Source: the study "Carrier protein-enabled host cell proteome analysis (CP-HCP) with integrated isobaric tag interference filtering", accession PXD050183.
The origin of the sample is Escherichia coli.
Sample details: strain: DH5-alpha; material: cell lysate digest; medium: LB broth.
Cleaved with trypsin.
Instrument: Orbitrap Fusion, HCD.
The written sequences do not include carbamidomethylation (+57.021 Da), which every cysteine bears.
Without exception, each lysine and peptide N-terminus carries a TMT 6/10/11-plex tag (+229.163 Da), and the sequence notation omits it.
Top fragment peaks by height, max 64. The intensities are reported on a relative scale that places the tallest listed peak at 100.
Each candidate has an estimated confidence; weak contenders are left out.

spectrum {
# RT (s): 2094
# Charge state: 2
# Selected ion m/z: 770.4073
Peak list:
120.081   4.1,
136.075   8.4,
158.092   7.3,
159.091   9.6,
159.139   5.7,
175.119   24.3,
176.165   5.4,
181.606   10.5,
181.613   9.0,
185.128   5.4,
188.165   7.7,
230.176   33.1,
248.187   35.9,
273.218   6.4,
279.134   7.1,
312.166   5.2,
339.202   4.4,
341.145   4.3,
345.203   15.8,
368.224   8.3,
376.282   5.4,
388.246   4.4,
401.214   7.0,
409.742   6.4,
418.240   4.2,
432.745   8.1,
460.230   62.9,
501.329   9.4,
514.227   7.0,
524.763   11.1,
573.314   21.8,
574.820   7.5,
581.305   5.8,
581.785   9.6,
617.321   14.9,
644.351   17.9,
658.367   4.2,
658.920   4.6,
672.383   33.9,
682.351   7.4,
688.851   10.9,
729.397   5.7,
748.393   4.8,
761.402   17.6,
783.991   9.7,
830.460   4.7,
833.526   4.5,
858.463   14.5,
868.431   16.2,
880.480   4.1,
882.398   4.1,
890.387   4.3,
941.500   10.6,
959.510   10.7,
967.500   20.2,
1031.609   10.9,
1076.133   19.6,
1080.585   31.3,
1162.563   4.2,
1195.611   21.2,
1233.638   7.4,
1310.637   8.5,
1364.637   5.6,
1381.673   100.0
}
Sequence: DDIVWTYSGVR
Confidence: 99%
Modified residues: only the fixed ones | Molecular formula: C67[13C]4H107N16[15N]O21 | Theoretical neutral mass: 1538.7932 Da | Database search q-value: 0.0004 | From protein: Aerobic glycerol-3-phosphate dehydrogenase (glpD, P13035) | Residues: 307-317 | Precursor neutral mass: 1538.800 Da
Labelled peaks:
b2: 460.230
b4: 672.383
y9: 1080.585
y1: 175.119
b3: 573.314
y10: 1195.611
y8: 967.500
prec-H2O++: 761.402
y7: 868.431
b1: 345.203
b5: 858.463
b6: 959.510
b6-H2O: 941.500
W immonium: 159.091
Y immonium: 136.075
y6: 682.351
y1-NH3: 158.092
y4-NH3: 401.214
y5: 581.305
a5: 830.460
y4: 418.240